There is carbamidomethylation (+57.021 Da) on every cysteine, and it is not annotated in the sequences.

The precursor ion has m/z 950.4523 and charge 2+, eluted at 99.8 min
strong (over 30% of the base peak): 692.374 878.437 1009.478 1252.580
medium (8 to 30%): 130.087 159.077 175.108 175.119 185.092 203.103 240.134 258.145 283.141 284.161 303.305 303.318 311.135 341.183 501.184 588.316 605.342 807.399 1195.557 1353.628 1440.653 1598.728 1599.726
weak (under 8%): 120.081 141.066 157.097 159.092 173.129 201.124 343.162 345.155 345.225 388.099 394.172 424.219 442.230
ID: TTVGTSTGWMADSPYGLR
Estimated confidence: very strong
Mods: none
Precursor error: +3.6 ppm
Share of listed intensity explained: 83%
Cleavages seen: 13 of 17
Residues whose order the peaks leave open: G4-T5, P14-Y15, G16-L17
Interpreted peaks: 141.07: internal-GT-H2O, 157.10: internal-VG, 159.08: internal-GT, 159.09: imm W, 173.13: internal-TV-CO, 175.11: a2, 175.12: y1, 185.09: b2-H2O, 201.12: internal-TV, 203.10: b2, 240.13: internal-TVG-H2O, 258.15: internal-TVG, 284.16: b3-H2O, 341.18: b4-H2O, 345.16: internal-TGW, 345.23: y3, 442.23: b5-H2O, 588.32: y5-NH3, 605.34: y5, 692.37: y6, 807.40: y7, 878.44: y8, 1009.48: y9, 1195.56: y10, 1252.58: y11, 1353.63: y12, 1440.65: y13, 1598.73: y15, 1599.73: y15 iso1

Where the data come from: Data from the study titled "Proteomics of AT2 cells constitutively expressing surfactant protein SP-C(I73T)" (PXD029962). The sample was taken from Mus musculus. Sample details: strain: C57BL/6J; material: isolated lung alveolar type 2 cells; genotype: wild type (WT/CreERT). Digestion was done with trypsin. Precursors were fragmented using HCD; instrument: Q Exactive HF.